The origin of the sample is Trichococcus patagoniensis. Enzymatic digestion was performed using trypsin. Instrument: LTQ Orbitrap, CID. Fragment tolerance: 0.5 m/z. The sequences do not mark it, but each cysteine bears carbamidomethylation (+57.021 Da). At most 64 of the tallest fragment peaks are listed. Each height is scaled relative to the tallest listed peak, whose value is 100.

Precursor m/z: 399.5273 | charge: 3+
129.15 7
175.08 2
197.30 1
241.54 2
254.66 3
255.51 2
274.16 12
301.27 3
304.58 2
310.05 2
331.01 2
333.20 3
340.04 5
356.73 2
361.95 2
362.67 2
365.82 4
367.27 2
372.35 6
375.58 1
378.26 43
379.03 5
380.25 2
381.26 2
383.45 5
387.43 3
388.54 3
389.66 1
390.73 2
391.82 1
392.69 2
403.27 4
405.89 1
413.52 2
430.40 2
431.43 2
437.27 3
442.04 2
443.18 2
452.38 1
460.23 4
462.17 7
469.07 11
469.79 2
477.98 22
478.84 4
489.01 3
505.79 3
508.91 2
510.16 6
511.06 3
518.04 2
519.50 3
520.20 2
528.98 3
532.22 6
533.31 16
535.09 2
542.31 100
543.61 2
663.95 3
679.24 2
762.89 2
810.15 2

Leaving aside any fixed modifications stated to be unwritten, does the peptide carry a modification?
Yes, the peptide is modified: oxidation on M4 and oxidation on M5.

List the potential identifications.
IKEM[Oxidation]M[Oxidation]EEVR
Match confidence: near certain, 99%
Alternatives: none close

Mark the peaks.
y1 (175.08) | y2 (274.16) | b5++ (333.20) | y5++ (340.04) | y3 (403.27) | b7++ (462.17) | y7-H2O++ (469.07) | y7++ (477.98) | y4 (532.22) | y8-H2O++ (533.31) | y8++ (542.31)